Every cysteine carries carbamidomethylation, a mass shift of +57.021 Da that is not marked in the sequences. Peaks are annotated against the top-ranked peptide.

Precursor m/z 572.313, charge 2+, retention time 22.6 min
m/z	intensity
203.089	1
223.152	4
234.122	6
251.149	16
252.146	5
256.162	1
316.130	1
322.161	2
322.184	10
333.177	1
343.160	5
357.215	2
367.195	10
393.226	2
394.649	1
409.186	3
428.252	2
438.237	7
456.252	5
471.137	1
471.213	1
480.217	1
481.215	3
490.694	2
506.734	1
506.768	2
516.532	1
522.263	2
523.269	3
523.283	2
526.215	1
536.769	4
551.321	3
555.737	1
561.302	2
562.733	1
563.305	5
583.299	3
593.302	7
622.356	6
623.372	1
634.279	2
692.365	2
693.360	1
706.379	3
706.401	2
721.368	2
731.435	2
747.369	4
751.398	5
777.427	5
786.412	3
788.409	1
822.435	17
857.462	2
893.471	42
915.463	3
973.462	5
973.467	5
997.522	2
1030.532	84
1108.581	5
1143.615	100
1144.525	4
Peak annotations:
| m/z | ion |
|---|---|
| 367.195 | y3 |
| 438.237 | y4 |
| 551.321 | y5 |
| 622.356 | y6 |
| 751.398 | y7 |
| 822.435 | y8 |
| 893.471 | y9 |
| 1030.532 | y10 |
| 251.149 | b2 |
| 322.184 | b3 |
| 393.226 | b4 |
| 522.263 | b5 |
| 593.302 | b6 |
| 706.379 | b7 |
| 777.427 | b8 |
| 997.522 | b10 |
| 506.768 | y10-H2O++ |
| 223.152 | a2 |
| 563.305 | p-H2O++ |
| 1143.615 | p |
| 343.160 | int. AAEA |
| 409.186 | int. HAAE |
Top hit: IHAAEAIAGYK
Confidence in the match: 0.99
Calculated mass: 1142.6084 Da | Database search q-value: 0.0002 | From protein: Dihydrolipoyl dehydrogenase (CCNA_01805, A0A0H3C955) | Location: 329-339 | Species: Caulobacter vibrioides

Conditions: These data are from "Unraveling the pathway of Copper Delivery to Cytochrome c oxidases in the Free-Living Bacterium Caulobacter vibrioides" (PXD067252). Source species: Caulobacter vibrioides NA1000. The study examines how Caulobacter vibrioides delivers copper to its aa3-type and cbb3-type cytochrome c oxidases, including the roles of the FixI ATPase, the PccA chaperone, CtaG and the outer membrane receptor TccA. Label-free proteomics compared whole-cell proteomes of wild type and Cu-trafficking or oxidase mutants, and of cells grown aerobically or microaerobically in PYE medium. Recorded for this sample: strain: NA1000; material: whole cells. Proteins were cut into peptides with trypsin. The spectra were recorded on timsTOF Pro.